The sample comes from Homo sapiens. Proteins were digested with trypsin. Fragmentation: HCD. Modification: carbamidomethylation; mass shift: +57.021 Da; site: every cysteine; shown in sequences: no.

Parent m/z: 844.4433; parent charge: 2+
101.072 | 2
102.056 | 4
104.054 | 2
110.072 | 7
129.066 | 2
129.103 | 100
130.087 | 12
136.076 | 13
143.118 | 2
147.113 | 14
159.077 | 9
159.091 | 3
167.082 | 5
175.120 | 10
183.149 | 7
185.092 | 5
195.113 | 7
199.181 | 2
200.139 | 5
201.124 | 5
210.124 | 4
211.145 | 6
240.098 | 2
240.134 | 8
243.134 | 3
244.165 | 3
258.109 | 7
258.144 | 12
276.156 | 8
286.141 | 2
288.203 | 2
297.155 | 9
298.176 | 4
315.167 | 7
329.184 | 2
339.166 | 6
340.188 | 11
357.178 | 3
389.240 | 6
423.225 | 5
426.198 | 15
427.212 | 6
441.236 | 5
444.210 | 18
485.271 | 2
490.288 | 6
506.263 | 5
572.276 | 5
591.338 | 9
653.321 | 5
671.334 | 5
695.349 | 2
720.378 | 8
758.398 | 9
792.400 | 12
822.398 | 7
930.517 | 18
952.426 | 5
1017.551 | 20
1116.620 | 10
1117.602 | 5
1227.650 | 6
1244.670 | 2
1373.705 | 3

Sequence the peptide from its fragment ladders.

The precursor at m/z 844.4433, charge 2+, has a neutral mass of 1686.872 Da.

From a start of water plus a proton (19.018), the y ions read from the C-terminal end:
y1 147.113: +128.095 = K
y2 276.156: +129.043 = E
y3 389.240: +113.084 = L/I
y4 490.288: +101.048 = T
y5 591.338: +101.050 = T
y6 720.378: +129.040 = E
y8 930.517: +210.139 = a gap that fits L/I + P (order open)
y9 1017.551: +87.034 = S
y10 1116.620: +99.069 = V
y11 1244.670: +128.050 = Q
y12 1373.705: +129.035 = E
MH+ exceeds the last y ion by 314.17, corresponding to a gap that fits K + W (order open)

The b ladder begins at 1.007 (a proton) and is read from the N-terminus:
b(n) 315.167: +314.160 = a gap that fits K + W (order open)
b(n) 444.210: +129.043 = E
b(n) 572.276: +128.066 = Q
b(n) 671.334: +99.058 = V

So far the sequence reads [gap 314.160]EQVS[gap 210.139]ETTLEK, with masses in place of the unread parts. I and L are not distinguished.

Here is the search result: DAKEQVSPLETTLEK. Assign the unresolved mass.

DAK accounts for the 314.160 gap (calc. 314.159).
PL accounts for the 210.139 gap (calc. 210.137).
Its calculated mass is 1686.868 Da, and the precursor gives 1686.872.

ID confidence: very high
Fragment matches:
m/z 101.072: Q immonium
m/z 102.056: E immonium
m/z 129.103: y1-H2O
m/z 130.087: y1-NH3
m/z 147.113: y1
m/z 159.077: a2
m/z 167.082: internal SP-H2O
m/z 183.149: internal PL-CO
m/z 185.092: internal SP
m/z 200.139: internal AK
m/z 211.145: internal PL
m/z 240.098: internal EQ-H2O
m/z 243.134: internal LE
m/z 258.109: internal EQ
m/z 258.144: y2-H2O
m/z 276.156: y2
m/z 297.155: b3-H2O
m/z 298.176: internal SPL
m/z 315.167: b3
m/z 329.184: internal AKE
m/z 339.166: internal EQV-H2O
m/z 340.188: internal PLE
m/z 357.178: internal EQV
m/z 389.240: y3
m/z 426.198: b4-H2O
m/z 441.236: internal PLET
m/z 444.210: b4
m/z 485.271: internal KEQV
m/z 490.288: y4
m/z 572.276: b5
m/z 591.338: y5
m/z 653.321: b6-H2O
m/z 671.334: b6
m/z 720.378: y6
m/z 930.517: y8
m/z 1017.551: y9
m/z 1116.620: y10
m/z 1227.650: y11-NH3
m/z 1244.670: y11
m/z 1373.705: y12